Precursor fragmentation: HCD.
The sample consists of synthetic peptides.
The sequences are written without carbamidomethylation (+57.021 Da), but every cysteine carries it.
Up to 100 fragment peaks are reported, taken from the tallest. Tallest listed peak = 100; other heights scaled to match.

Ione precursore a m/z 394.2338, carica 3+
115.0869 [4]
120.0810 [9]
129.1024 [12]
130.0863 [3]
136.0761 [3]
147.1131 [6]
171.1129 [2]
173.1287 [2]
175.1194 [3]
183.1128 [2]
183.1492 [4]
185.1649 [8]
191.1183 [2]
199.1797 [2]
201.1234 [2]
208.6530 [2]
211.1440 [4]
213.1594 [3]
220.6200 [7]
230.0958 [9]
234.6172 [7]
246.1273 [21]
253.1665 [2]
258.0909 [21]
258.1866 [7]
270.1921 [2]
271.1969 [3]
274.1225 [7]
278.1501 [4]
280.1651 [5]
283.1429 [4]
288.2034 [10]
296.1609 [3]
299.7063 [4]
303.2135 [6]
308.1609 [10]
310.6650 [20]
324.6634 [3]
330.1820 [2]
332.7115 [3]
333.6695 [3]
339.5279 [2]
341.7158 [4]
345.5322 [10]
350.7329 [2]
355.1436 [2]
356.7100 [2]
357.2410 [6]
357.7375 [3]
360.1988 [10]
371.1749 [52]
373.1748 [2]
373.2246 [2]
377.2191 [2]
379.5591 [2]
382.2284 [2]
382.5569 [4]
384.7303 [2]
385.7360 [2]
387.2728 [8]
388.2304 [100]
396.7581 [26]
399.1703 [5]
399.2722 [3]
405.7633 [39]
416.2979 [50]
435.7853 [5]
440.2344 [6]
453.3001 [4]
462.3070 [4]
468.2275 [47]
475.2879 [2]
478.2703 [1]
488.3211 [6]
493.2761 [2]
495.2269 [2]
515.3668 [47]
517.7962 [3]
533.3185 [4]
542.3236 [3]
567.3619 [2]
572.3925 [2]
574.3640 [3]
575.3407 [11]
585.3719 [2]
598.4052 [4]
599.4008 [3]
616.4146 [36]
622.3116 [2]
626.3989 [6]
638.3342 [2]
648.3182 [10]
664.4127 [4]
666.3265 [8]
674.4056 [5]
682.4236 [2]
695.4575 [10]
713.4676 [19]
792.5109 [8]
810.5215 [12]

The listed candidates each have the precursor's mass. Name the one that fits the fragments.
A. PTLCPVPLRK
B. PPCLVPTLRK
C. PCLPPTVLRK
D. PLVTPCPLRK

C, that is, PCLPPTVLRK. Looking at matched b and y ions, we get 6 for A, 10 for B, 18 for C and 7 for D.

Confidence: almost certain, 99%
Fragment matches: 129.1024 (y(1)-H2O+), 130.0863 (y(1)-NH3+), 147.1131 (y(1)+), 173.1287 (int TV-CO), 183.1128 (int TV-H2O), 183.1492 (int LP-CO), 185.1649 (int VL-CO), 201.1234 (int TV), 208.6530 (y(3)++), 211.1440 (int LP), 213.1594 (int VL), 230.0958 (a(2)+), 246.1273 (int CL-CO), 258.0909 (b(2)+), 258.1866 (y(4)++), 270.1921 (int LR), 274.1225 (int CL), 278.1501 (int PPT-H2O), 296.1609 (int PPT), 299.7063 (y(5)-H2O++), 303.2135 (y(2)+), 357.2410 (y(6)++), 371.1749 (b(3)+), 388.2304 (precursor-H2O+++), 396.7581 (y(7)-H2O++), 399.2722 (y(3)-NH3+), 405.7633 (y(7)++), 416.2979 (y(3)+), 440.2344 (a(4)+), 453.3001 (y(8)-H2O++), 462.3070 (y(8)++), 468.2275 (b(4)+), 515.3668 (y(4)+), 517.7962 (b(9)++), 533.3185 (y(9)-H2O++), 542.3236 (y(9)++), 567.3619 (int PTVLR), 598.4052 (y(5)-H2O+), 616.4146 (y(5)+), 638.3342 (a(6)+), 648.3182 (b(6)-H2O+), 664.4127 (int PPTVLR), 666.3265 (b(6)+), 695.4575 (y(6)-H2O+), 713.4676 (y(6)+), 792.5109 (y(7)-H2O+), 810.5215 (y(7)+)